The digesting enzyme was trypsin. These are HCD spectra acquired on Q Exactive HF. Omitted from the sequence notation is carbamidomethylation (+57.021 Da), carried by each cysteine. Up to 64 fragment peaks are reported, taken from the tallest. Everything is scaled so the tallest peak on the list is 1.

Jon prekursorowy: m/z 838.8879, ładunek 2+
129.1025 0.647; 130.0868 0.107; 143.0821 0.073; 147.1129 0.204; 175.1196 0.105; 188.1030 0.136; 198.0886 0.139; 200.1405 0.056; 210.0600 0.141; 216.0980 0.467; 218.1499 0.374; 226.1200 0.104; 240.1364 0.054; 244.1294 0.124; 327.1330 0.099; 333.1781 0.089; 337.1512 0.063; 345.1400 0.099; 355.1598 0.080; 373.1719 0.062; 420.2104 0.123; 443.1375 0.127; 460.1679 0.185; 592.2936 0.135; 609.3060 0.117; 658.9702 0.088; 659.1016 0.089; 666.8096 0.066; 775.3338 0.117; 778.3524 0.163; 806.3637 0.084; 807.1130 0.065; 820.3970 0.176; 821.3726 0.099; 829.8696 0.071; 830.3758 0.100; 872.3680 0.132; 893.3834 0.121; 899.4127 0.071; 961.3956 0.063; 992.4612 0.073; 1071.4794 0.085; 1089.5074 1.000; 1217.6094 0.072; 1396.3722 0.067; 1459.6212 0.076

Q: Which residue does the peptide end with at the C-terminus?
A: Residue: lysine (K).

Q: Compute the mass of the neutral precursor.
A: 1675.761 Da; that is (m/z − 1.00728) times 2.

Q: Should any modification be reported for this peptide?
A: None.

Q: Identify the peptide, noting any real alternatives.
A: NTEDKPVDADTASDAK
ID confidence: 99%

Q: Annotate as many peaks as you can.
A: [(1089.5074, "y11"), (129.1025, "y1-H2O"), (216.0980, "b2"), (218.1499, "y2"), (147.1129, "y1"), (460.1679, "b4"), (778.3524, "y8"), (198.0886, "b2-H2O"), (188.1030, "a2"), (592.2936, "y6"), (443.1375, "b4-NH3"), (244.1294, "int DK"), (420.2104, "y4"), (893.3834, "y9"), (609.3060, "y12^2+"), (130.0868, "y1-NH3"), (830.3758, "prec-NH3^2+"), (327.1330, "b3-H2O"), (345.1400, "b3"), (333.1781, "y3"), (355.1598, "int EDK-H2O"), (1459.6212, "b14"), (992.4612, "y10"), (1217.6094, "y12"), (829.8696, "prec-H2O^2+"), (899.4127, "b8"), (666.8096, "y13^2+"), (373.1719, "int EDK"), (200.1405, "y2-H2O")]

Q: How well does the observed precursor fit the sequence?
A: Error +4.5 ppm vs. calculated m/z 838.8841.

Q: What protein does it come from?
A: 32 kDa GBP (lec-2, Q20684, Caenorhabditis elegans), residues 24 to 39.

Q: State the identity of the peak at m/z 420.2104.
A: The peak at m/z 420.2104 is assigned to y4, which represents the last 4 residues (SDAK), charge 1+.